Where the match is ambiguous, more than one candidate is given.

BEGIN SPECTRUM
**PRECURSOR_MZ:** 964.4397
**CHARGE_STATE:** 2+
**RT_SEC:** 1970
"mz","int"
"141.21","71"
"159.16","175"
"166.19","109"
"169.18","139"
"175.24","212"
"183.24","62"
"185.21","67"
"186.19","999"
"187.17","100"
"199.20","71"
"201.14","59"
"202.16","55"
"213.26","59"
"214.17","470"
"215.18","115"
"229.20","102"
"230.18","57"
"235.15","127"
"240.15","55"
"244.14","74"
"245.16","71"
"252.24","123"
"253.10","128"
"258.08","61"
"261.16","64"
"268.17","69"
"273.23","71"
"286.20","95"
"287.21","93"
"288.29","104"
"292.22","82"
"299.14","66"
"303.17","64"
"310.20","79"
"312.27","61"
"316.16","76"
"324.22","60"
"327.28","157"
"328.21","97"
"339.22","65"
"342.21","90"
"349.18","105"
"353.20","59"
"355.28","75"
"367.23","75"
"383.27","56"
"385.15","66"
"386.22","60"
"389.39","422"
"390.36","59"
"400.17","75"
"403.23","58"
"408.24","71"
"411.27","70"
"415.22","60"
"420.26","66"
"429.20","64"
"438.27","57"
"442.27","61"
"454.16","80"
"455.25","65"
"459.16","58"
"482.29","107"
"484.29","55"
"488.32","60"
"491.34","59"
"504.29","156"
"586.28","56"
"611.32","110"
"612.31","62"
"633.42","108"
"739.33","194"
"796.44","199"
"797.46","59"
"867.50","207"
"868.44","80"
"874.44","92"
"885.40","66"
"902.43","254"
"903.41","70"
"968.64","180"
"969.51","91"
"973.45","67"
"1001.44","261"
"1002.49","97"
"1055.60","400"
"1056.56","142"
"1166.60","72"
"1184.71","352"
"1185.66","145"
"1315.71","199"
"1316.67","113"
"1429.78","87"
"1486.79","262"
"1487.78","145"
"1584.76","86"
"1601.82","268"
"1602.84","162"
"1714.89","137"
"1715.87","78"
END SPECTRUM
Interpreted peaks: [(175.24, "y1"), (186.19, "a2"), (214.17, "b2"), (288.29, "y2"), (310.20, "b3-NH3"), (327.28, "b3"), (389.39, "y3"), (390.36, "y3 M+1"), (442.27, "b4"), (482.29, "b5-NH3"), (504.29, "y4"), (633.42, "y5"), (796.44, "y6"), (797.46, "y6 M+1"), (867.50, "y7"), (868.44, "y7 M+1"), (968.64, "y8"), (969.51, "y8 M+1"), (1055.60, "y9"), (1056.56, "y9 M+1"), (1166.60, "y10-H2O"), (1184.71, "y10"), (1185.66, "y10 M+1"), (1315.71, "y11"), (1316.67, "y11 M+1"), (1429.78, "y12"), (1486.79, "y13"), (1487.78, "y13 M+1"), (1584.76, "y14-NH3"), (1601.82, "y14"), (1602.84, "y14 M+1"), (1714.89, "y15"), (1715.87, "y15 M+1")]
Proposed sequence: NVLDGNMESTAYEDTLR - very strong
Modified residues: none; Elemental formula: C79H126N22O32S; Monoisotopic mass: 1926.8629 Da; Intensity explained: 53%; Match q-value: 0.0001; Source protein: Paired amphipathic helix protein Sin3a (409049, A0A7M7GU21); Location: 1142-1158; Taxon: Apis mellifera; Precursor neutral mass: 1926.865 Da; Stretches of unproven order: N1-V2

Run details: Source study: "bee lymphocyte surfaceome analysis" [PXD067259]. The sample under study is from Apis mellifera. Conditions of this sample: material: hemocytes; extract: cell-surface tryptic shaving peptides. Proteins were proteolysed with trypsin. These are HCD spectra acquired on Orbitrap Exploris 240. Fragment m/z values are accurate only to about 0.5.